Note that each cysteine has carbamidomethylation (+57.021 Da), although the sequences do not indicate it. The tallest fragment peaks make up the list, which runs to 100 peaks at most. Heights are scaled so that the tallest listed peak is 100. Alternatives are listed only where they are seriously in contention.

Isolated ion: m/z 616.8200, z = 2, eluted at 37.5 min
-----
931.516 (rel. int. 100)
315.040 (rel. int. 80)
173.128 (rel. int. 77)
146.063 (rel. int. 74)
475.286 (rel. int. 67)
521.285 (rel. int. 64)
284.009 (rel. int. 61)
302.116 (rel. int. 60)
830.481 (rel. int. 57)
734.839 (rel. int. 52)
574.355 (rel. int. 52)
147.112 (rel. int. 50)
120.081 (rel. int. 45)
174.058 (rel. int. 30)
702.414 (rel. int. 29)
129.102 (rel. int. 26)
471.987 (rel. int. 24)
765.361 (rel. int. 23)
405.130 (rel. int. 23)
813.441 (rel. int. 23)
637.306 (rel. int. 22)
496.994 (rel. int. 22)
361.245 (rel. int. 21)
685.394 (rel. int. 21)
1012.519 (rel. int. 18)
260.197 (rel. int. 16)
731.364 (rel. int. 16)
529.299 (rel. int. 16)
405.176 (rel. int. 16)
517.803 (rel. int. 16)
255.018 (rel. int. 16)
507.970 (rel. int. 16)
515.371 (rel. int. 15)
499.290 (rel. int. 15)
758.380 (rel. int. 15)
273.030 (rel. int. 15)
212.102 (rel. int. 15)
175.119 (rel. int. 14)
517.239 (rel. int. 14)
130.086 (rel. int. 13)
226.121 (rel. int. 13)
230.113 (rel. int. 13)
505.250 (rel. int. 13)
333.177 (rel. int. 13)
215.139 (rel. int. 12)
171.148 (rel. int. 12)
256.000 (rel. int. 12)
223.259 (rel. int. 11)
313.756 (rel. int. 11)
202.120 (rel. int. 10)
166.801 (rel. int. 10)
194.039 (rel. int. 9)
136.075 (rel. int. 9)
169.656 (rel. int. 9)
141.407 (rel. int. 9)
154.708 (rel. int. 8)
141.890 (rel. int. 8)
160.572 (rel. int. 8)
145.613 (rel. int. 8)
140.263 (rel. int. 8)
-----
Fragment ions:
931.516,y8+
146.063,a1+
475.286,y4+
521.285,y9-H2O++
302.116,b2+
574.355,y5+
147.112,y1+
174.058,b1+
702.414,y6+
129.102,y1-H2O+
813.441,y7-NH3+
361.245,y3+
260.197,y2+
212.102,int. QT-H2O
130.086,y1-NH3+
230.113,int. QT
215.139,int. TL
202.120,int. QT-CO
Shortlist:
1. [Acetyl]-MQTQQVNTLK, 0.99
Calculated monoisotopic mass: 1231.6231 Da; Share of listed intensity explained: 43%; Bonds covered: 8 of 9; Measured neutral mass: 1231.625 Da; Stretches of unproven order: T3-Q4

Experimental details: Source species: Homo sapiens. The enzyme used for digestion was trypsin. Fragmentation = HCD.